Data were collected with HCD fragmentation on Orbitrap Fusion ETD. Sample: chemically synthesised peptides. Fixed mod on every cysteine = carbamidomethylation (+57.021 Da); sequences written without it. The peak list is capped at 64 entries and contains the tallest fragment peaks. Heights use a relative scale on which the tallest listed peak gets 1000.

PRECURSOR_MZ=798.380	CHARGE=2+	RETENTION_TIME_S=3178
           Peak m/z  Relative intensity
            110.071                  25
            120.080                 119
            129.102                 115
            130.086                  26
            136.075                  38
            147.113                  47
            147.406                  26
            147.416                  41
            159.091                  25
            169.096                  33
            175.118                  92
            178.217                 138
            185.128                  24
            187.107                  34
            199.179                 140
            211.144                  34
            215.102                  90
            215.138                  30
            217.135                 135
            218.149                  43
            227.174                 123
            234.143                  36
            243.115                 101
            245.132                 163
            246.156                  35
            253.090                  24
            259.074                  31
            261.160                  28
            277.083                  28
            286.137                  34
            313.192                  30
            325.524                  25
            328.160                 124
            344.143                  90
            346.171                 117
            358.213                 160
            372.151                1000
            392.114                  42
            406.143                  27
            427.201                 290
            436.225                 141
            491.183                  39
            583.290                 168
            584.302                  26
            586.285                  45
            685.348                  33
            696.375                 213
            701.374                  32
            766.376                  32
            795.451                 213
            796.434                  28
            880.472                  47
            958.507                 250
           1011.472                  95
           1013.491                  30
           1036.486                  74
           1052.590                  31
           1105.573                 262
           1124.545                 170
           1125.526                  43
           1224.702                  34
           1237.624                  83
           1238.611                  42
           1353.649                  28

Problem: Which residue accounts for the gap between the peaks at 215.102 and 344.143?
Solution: Peak-to-peak difference 129.041; matches glutamate (E), residue mass 129.043.

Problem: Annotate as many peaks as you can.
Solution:
1105.573  y9
958.507  y8
696.375  y6
795.451  y7
583.290  y5
436.225  y4
120.080  immonium F
129.102  y1-H2O
215.102  b2
344.143  b3
147.113  y1
218.149  y2
392.114  DEM(+15.99) internal
491.183  b4
136.075  immonium Y
187.107  a2
766.376  p-CH4SO 2+
584.302  y5 iso1
130.086  y1-NH3

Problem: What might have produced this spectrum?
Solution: VDEM(+15.99)FYVLFSMAK, almost certain, 99%

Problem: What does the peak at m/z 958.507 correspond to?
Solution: The signal at m/z 958.507 is annotated y8: the last 8 residues (YVLFSMAK), charge 1+.

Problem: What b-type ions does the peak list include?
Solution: b2, b3 and b4.

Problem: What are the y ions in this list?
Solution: y1, y2, y4, y5, y6, y7, y8 and y9.